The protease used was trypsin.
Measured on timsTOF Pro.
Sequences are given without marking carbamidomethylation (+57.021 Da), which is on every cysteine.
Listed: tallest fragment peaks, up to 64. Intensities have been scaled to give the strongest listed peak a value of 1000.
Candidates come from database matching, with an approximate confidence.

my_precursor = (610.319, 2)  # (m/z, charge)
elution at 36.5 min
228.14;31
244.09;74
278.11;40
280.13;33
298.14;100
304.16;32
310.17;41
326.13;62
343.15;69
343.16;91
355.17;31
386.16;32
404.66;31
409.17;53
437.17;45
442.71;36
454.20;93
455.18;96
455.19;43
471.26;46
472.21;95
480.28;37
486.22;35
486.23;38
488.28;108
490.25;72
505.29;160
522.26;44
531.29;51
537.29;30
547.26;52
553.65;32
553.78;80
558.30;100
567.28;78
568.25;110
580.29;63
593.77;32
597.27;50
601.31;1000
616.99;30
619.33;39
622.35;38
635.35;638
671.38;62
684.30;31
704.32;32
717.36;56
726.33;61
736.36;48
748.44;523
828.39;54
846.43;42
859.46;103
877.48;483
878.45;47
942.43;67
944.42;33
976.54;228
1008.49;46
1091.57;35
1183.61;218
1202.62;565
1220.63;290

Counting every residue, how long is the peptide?
It contains 10 residues.

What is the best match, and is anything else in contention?
QDVEIFNNLK
Estimated probability: 0.99

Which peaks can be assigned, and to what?
int(NL) at 228.14, b2 at 244.09, b3-17 at 326.13, b3 at 343.16, b4-18 at 454.20, b4-17 at 455.18, y4-17 at 471.26, b4 at 472.21, y4 at 488.28, y9-18^2 at 537.29, b5-18 at 567.28, b5-17 at 568.25, p-18^2 at 601.31, y5 at 635.35, y6 at 748.44, b7-18 at 828.39, y7-18 at 859.46, y7 at 877.48, b8-18 at 942.43, y8 at 976.54, y9 at 1091.57

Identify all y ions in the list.
y4, y5, y6, y7, y8 and y9.